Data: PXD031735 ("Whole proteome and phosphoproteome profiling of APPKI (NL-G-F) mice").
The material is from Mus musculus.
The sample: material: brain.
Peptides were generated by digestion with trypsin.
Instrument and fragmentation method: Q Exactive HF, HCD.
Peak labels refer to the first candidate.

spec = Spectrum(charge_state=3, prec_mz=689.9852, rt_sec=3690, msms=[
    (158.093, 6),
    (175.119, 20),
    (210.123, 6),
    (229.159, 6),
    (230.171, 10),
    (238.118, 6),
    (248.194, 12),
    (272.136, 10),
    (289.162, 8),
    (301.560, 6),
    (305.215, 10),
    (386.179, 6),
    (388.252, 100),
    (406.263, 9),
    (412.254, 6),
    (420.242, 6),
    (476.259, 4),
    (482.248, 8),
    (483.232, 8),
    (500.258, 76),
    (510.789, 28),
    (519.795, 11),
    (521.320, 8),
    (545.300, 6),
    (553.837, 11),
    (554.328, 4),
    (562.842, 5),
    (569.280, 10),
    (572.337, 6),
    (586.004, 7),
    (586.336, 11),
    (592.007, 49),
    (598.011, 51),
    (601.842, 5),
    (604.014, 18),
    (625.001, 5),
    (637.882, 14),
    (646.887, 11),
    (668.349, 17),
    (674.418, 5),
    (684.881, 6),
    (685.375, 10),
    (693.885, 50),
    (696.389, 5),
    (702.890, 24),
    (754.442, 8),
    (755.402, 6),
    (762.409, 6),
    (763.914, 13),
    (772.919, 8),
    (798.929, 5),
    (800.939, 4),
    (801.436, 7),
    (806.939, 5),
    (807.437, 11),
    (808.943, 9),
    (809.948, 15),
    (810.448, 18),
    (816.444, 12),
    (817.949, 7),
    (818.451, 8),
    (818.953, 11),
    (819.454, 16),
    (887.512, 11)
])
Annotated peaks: 158.09 (y1-NH3), 175.12 (y1), 272.14 (y2-NH3), 289.16 (y2), 305.22 (intact tag), 386.18 (y3-NH3), 406.26 (b1), 482.25 (y4-H2O), 483.23 (y4-NH3), 500.26 (y4), 510.79 (y9-H3PO4++), 569.28 (y5-H3PO4), 572.34 (b3-H3PO4), 668.35 (y6-H3PO4)
Plausible peptides:
1. (tmtpro)-TPS(ph)IS(ph)PVRVS(ph)PNNR (50%)
2. (tmtpro)-T(ph)PSIS(ph)PVRVS(ph)PNNR (30%)
These differ only in where the modification sits.
Neutral mass: 2066.934 Da